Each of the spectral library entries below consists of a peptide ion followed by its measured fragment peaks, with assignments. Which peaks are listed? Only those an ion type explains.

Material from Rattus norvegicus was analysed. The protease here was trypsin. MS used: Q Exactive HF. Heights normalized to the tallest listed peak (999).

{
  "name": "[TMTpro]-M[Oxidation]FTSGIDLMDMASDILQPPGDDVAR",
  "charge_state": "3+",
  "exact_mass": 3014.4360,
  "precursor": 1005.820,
  "peaks": [[175.1188,48,"y1"],[201.1232,26,"internal ID-CO"],[229.1183,32,"internal ID"],[247.0746,30,"internal MD"],[286.1397,16,"internal GID"],[316.1503,16,"internal SDI"],[318.1117,17,"internal DMA"],[345.2243,53,"y3"],[360.1587,37,"internal DLM"],[373.1715,23,"internal SGID"],[405.1436,17,"internal DMAS"],[452.2496,33,"b1"],[460.2512,69,"y4"],[475.1856,57,"internal DLMD"],[599.3184,33,"b2"],[632.2998,40,"y6"],[700.3659,103,"b3"],[729.3525,130,"y7"],[769.3870,21,"b4-H2O"],[787.3978,73,"b4"],[808.3946,60,"y8-H2O"],[809.3813,49,"y8-NH3"],[826.4050,999,"y8"],[844.4189,109,"b5"],[893.5071,21,"b6-CH4SO"],[929.5082,36,"a6"],[936.4535,36,"y9-H2O"],[937.4378,75,"y9-NH3"],[954.4632,69,"y9"],[957.5031,250,"b6"],[1008.5318,51,"b7-CH4SO"],[1054.5192,53,"b7-H2O"],[1067.5481,131,"y10"],[1072.5302,376,"b7"],[1121.6163,29,"b8-CH4SO"],[1157.6187,16,"a8"],[1167.6028,24,"b8-H2O"],[1180.6320,38,"y11"],[1185.6143,301,"b8"],[1252.6564,20,"b9-CH4SO"],[1295.6584,30,"y12"],[1316.6549,116,"b9"],[1367.6841,42,"b10-CH4SO"],[1382.6897,60,"y13"],[1413.6708,31,"b10-H2O"],[1431.6821,140,"b10"],[1453.7294,23,"y14"],[1562.7223,33,"b11"],[1633.7603,25,"b12"]]
}
Estimated probability: 99%

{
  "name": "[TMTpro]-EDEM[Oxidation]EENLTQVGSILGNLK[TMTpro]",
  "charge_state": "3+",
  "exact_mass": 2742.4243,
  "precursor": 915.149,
  "peaks": [[200.1393,59,"internal NL-CO"],[228.1342,57,"internal NL"],[230.1134,85,"internal TQ"],[259.0925,32,"internal EE"],[285.1556,44,"internal QVG"],[305.2144,99,"intact tag"],[311.1711,60,"internal NLT-H2O"],[329.1818,40,"internal NLT"],[434.2566,57,"b1"],[451.3199,528,"y1"],[549.2845,80,"b2"],[564.4039,176,"y2"],[678.3271,157,"b3"],[678.4473,186,"y3"],[718.4424,68,"y4-NH3"],[735.4686,752,"y4"],[807.3501,47,"b4-H2O"],[825.3616,320,"b4"],[831.5255,57,"y5-NH3"],[848.5522,504,"y5"],[890.4057,63,"b5-CH4SO"],[936.3934,36,"b5-H2O"],[954.4046,359,"b5"],[961.6354,68,"y6"],[1019.4478,101,"b6-CH4SO"],[1048.6693,67,"y7"],[1065.4357,66,"b6-H2O"],[1083.4471,402,"b6"],[1088.6656,50,"y8-NH3"],[1105.6906,264,"y8"],[1133.4904,128,"b7-CH4SO"],[1179.4751,104,"b7-H2O"],[1197.4897,501,"b7"],[1204.7596,64,"y9"],[1246.5760,132,"b8-CH4SO"],[1282.5800,36,"a8"],[1292.5562,69,"b8-H2O"],[1310.5745,999,"b8"],[1347.6245,63,"b9-CH4SO"],[1393.6067,369,"b9-H2O"],[1411.6233,351,"b9"],[1521.6577,107,"b10-H2O"],[1539.6790,85,"b10"],[1574.7466,49,"b11-CH4SO"],[1620.7317,71,"b11-H2O"],[1638.7482,202,"b11"]]
}
Estimated probability: 99%

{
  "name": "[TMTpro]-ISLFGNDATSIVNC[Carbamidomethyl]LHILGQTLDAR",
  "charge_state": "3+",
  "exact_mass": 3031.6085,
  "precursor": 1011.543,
  "peaks": [[110.0712,322,"imm. H"],[120.0807,153,"imm. F"],[175.1188,131,"y1"],[223.1552,77,"internal LH-CO"],[246.1559,750,"y2"],[251.1502,85,"internal LH"],[287.0987,81,"internal GND"],[305.2144,64,"intact tag"],[361.1829,55,"y3"],[390.3036,88,"a1"],[418.2983,310,"b1"],[434.1669,90,"internal FGND"],[505.3307,158,"b2"],[575.3145,89,"y5"],[600.4040,65,"b3-H2O"],[618.4147,447,"b3"],[760.3950,651,"y7"],[765.4832,513,"b4"],[822.5048,199,"b5"],[873.4785,999,"y8"],[936.5479,169,"b6"],[986.5629,640,"y9"],[1051.5743,581,"b7"],[1105.5867,67,"b8-NH3"],[1122.6140,327,"b8"],[1123.6215,935,"y10"],[1205.6461,139,"b9-H2O"],[1223.6597,308,"b9"],[1236.7070,227,"y11"],[1292.6808,503,"b10-H2O"],[1310.6919,207,"b10"],[1396.7377,259,"y12"],[1405.7614,256,"b11-H2O"],[1423.7761,137,"b11"],[1493.7528,79,"y13-NH3"],[1510.7797,523,"y13"],[1522.8542,99,"b12"],[1592.8263,48,"y14-NH3"],[1609.8483,385,"y14"],[1705.9088,51,"y15-NH3"],[1722.9312,86,"y15"],[1796.9175,190,"b14"],[1809.9644,121,"y16"],[1910.0048,82,"b15"],[1982.0491,79,"y18"],[2029.0354,60,"b16-H2O"],[2047.0596,303,"b16"],[2160.1470,148,"b17"],[2273.2292,90,"b18"],[2615.3235,74,"y24"],[2787.4680,113,"b23"],[3032.6147,498,"parent"]]
}
Estimated probability: 99%